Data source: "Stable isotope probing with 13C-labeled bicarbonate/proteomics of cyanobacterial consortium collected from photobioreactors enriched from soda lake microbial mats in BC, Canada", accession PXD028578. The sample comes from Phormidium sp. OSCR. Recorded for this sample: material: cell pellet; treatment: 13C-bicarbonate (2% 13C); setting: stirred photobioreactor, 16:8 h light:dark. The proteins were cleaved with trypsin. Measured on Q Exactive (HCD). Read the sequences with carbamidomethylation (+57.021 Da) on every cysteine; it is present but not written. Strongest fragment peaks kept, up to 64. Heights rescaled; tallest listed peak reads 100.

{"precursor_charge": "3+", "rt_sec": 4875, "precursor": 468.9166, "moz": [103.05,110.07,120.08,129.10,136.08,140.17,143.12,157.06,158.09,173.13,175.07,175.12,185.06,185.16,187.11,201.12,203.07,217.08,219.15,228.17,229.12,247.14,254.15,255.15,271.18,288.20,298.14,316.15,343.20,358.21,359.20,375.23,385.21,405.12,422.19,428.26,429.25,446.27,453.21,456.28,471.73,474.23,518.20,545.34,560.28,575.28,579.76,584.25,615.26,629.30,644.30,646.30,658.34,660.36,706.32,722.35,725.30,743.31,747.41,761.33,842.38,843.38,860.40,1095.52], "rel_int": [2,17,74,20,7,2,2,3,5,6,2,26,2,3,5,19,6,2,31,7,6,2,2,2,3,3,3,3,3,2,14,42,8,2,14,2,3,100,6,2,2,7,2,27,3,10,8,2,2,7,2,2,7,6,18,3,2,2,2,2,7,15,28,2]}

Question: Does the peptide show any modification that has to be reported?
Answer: No modification to report.

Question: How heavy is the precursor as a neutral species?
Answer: (m/z − 1.00728) × 3 = 1403.728 Da.

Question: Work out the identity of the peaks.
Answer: 175.12 is y1, 288.20 is y2, 375.23 is y3, 446.27 is y4, 545.34 is y5, 660.36 is y6, 228.17 is b2, 343.20 is b3, 456.28 is b4, 658.34 is b6, 860.40 is b8, 158.09 is y1-17, 271.18 is y2-17, 358.21 is y3-17, 428.26 is y4-18, 429.25 is y4-17, 842.38 is b8-18, 843.38 is b8-17, 422.19 is b8-17^2+, 471.73 is b9-17^2+, 173.13 is internal-LS-28, 175.07 is internal-SD-28, 185.06 is internal-SD-18, 201.12 is internal-LS, 203.07 is internal-SD, 229.12 is internal-DL, 298.14 is internal-DLS-18, 316.15 is internal-DLS, 405.12 is internal-SDSD

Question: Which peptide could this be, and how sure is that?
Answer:
1. VKDLSDSDVASLR (near certain)

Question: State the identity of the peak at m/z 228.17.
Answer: m/z 228.17 is identified as b2, representing the first 2 residues (VK), charge 1+.